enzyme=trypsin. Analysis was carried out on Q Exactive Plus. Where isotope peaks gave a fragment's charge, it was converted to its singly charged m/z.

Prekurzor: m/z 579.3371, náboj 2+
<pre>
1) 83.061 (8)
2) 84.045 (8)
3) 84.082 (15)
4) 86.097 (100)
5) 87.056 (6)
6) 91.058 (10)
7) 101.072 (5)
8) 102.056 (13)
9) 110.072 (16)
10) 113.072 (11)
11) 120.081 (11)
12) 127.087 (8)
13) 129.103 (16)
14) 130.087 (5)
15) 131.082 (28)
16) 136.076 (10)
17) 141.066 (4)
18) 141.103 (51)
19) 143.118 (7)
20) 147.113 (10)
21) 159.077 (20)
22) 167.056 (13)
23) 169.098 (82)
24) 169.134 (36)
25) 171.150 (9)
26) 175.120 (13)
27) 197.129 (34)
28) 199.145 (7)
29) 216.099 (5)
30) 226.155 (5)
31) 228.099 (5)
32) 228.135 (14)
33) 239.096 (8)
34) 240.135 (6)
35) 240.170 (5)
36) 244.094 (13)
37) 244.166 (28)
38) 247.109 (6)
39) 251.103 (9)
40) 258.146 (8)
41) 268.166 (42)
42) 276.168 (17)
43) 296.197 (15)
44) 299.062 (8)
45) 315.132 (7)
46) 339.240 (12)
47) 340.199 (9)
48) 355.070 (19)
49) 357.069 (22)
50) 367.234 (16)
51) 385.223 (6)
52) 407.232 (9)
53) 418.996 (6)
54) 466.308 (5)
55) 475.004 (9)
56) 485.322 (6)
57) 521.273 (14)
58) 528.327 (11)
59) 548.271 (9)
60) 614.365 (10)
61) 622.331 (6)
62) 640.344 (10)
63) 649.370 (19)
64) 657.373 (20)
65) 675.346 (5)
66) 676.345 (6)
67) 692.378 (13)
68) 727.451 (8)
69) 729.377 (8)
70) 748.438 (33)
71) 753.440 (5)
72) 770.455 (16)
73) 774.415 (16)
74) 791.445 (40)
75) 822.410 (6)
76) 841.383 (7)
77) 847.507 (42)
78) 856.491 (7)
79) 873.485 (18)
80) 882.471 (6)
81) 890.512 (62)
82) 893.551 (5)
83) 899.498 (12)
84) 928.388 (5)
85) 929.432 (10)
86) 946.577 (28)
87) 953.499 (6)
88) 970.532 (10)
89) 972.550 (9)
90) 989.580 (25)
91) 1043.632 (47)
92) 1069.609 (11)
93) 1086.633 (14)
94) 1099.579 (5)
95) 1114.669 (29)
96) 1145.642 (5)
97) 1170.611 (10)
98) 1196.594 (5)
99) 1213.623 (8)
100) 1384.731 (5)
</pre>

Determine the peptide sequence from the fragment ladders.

A precursor at m/z 579.3371 with charge 2+ means a neutral mass of 1156.660 Da.

Series: y; read from: C-terminus; start: water plus a proton (19.018):
y1 147.113: +128.095 = K
y2 244.166: +97.053 = P
y3 407.232: +163.066 = Y
y4 521.273: +114.041 = N
y5 692.378: +171.105 = K(+43.01)
y6 791.445: +99.067 = V
y7 890.512: +99.067 = V
y8 989.580: +99.068 = V
y9 1086.633: +97.053 = P
From the final y ion to the whole peptide (MH+): 71.03 = A

b series, read from the N-terminus, starting from a proton (1.007):
b2 169.098: +168.091 = possibly A + P
b3 268.166: +99.068 = V
b4 367.234: +99.068 = V
b5 466.308: +99.074 = V

The assignment is APVVVK[+43.0058]NYPK, and calculation gives its mass as 1156.660 Da.

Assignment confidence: 0.90
Peak identities: {"169.098": "b2", "890.512": "y7", "141.103": "a2", "268.166": "b3", "791.445": "y6", "244.166": "y2", "989.580": "y8", "873.485": "y7-NH3", "367.234": "b4", "129.103": "y1-H2O", "774.415": "y6-NH3", "296.197": "int(PVV)", "84.082": "imm(K-NH3)", "521.273": "y4", "1086.633": "y9", "692.378": "y5", "339.240": "a4", "1069.609": "y9-NH3", "136.076": "imm(Y)", "147.113": "y1", "972.550": "y8-NH3", "407.232": "y3", "87.056": "imm(N)", "385.223": "int(VK[+43.0058]N)", "675.346": "y5-NH3", "466.308": "b5", "226.155": "y2-H2O", "240.170": "a3", "130.087": "y1-NH3"}